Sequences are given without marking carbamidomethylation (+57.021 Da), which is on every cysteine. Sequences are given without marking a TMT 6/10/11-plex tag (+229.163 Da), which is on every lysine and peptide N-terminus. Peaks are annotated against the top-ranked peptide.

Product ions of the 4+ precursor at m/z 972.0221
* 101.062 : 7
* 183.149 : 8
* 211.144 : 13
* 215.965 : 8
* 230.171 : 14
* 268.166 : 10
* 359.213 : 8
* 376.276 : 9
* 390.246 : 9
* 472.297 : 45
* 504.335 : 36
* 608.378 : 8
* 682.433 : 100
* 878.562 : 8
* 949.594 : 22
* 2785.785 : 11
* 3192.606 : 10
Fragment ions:
376.28 → y1
504.34 → y2
359.21 → b1
472.30 → b2
682.43 → b4
878.56 → b6
949.59 → b7
183.15 → internal IP-28
211.14 → internal IP
268.17 → internal PVA
230.17 → tag ion
Best hit: EIPLPVAVPINPDGTFSIHTYEDFLSWIQK
Confidence: 0.60
Neutral mass: 3884.059 Da

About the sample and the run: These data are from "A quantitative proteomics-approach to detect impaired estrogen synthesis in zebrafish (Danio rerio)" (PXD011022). Source organism: Danio rerio. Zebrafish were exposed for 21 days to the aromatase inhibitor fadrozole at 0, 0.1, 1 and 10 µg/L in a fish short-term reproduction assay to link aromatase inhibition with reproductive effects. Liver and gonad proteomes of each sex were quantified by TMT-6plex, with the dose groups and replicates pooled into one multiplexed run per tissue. Experimental condition: material: testis; time: 21 days exposure. The digestion used trypsin. The spectra were recorded on Q Exactive.